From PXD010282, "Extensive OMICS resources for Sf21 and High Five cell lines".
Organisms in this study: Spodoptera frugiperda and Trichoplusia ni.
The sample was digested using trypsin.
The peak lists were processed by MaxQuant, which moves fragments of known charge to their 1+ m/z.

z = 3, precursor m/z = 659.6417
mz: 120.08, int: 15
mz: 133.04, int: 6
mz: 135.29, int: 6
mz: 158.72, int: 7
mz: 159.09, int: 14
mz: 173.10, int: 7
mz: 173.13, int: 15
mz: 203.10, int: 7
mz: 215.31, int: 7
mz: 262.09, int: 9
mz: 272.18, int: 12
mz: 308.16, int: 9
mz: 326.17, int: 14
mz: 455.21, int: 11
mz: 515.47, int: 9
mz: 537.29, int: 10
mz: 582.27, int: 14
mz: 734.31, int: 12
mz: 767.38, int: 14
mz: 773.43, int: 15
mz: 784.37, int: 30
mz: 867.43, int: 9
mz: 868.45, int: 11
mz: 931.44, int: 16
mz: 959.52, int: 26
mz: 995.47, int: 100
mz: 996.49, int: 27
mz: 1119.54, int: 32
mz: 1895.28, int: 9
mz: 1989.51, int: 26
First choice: NM[+15.9949]LEETLAQFTTPM[+15.9949]YR, very likely, 90%
Modified residues: oxidation on M2 and oxidation on M14; Calculated monoisotopic mass: 1975.9020 Da; Error: +0.7 ppm; Intensity explained: 19%; Cleavages seen: 5 of 15; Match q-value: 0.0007; Precursor neutral mass: 1975.903 Da
Fragment ions: 120.08: imm F | 262.09: b2 | 582.27: y4 | 734.31: b6 | 784.37: y6 | 931.44: y7